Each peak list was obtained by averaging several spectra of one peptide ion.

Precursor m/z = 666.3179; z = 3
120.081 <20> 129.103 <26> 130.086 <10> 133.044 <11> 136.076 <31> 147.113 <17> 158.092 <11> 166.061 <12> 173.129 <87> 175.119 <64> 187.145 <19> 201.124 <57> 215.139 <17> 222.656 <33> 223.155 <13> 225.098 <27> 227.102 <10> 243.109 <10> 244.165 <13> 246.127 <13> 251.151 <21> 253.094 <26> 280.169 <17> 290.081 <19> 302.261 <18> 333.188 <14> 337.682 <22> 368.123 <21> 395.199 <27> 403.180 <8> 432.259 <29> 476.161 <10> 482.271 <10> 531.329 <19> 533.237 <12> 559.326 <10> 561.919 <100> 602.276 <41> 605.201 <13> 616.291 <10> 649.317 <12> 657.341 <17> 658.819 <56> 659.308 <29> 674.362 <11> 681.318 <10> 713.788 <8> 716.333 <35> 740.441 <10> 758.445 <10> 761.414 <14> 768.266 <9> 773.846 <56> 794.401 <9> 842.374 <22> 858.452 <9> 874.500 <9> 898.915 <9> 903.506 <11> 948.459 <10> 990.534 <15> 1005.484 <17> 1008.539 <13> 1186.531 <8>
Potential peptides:
- SLIHDDLPAMDDDDLRR: 99%
Modified residues: none | Formula: C82H133N25O31S | Calculated mass: 1995.9320 Da | Source protein: Farnesyl diphosphate synthase (ispA, P22939) | Species: Escherichia coli | Order taken from the database: S1-L2, P8-D11, L15-R16
Fragment annotation:
  561.919 y(14)+++
  173.129 a(2)
  175.119 y(1)
  201.124 b(2)
  658.819 y(11)++
  773.846 y(13)++
  602.276 y(10)++
  716.333 y(12)++
  222.656 y(3)++
  225.098 int(HD-CO)
  395.199 y(6)++
  253.094 int(HD)
  842.374 y(14)++
  337.682 y(5)++
  368.123 int(HDD)
  251.151 int(IH)
  280.169 y(4)++
  657.341 y(5)-NH3
  223.155 int(IH-CO)
  158.092 y(1)-NH3
  674.362 y(5)
  559.326 y(4)
  681.318 b(6)
  794.401 b(7)
  898.915 y(15)++
  1186.531 y(10)-NH3

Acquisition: This sample is of Escherichia coli origin. For these spectra the fragmentation method was HCD.